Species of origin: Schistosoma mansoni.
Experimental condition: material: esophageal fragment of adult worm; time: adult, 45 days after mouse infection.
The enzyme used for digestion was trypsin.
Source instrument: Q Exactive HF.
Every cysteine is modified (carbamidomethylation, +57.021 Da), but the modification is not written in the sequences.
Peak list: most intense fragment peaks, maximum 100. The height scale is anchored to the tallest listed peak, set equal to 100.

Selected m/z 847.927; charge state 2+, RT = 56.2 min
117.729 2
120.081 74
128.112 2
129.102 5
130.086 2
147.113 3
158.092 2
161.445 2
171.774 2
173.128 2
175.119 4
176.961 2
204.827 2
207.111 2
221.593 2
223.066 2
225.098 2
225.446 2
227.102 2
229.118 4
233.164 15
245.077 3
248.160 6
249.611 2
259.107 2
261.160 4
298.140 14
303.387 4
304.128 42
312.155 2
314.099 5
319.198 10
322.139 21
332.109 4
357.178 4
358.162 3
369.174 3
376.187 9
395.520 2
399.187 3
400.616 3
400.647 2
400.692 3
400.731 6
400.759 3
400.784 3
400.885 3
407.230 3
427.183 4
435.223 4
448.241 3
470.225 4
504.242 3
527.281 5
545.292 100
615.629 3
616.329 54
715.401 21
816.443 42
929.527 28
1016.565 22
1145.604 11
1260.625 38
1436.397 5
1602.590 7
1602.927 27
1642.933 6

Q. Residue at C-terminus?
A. Lysine (K).

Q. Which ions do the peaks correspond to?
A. y1 +K = 147.11, y2 +T = 248.16, y3 +A = 319.20, y4 +E = 448.24, y5 +P = 545.29, y6 +A = 616.33, y7 +V = 715.40, y8 +T = 816.44, y9 +I = 929.53, y10 +S = 1016.57, y11 +E = 1145.60, y12 +D = 1260.63, b3 +SSF = 322.14, b4 +I = 435.22, y1-H2O = 129.10, y1-NH3 = 130.09, y5-H2O = 527.28, b3-H2O = 304.13, a4 = 407.23, internal PE = 227.10, internal ID = 229.12, internal FI-CO = 233.16, internal DE = 245.08, internal FI = 261.16, internal APE = 298.14, internal DES-H2O = 314.10, internal DES = 332.11, internal IDE = 358.16, internal APEA = 369.17, internal FID = 376.19, internal PEAT = 399.19, imm(F) = 120.08

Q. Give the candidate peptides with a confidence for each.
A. SSFIDESITVAPEATK (99%)

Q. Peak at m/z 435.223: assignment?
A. Peak m/z 435.223 -> b4: the first 4 residues (SSFI), charge 1+.

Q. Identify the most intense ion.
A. m/z 545.292: y5, the last 5 residues (PEATK), charge 1+.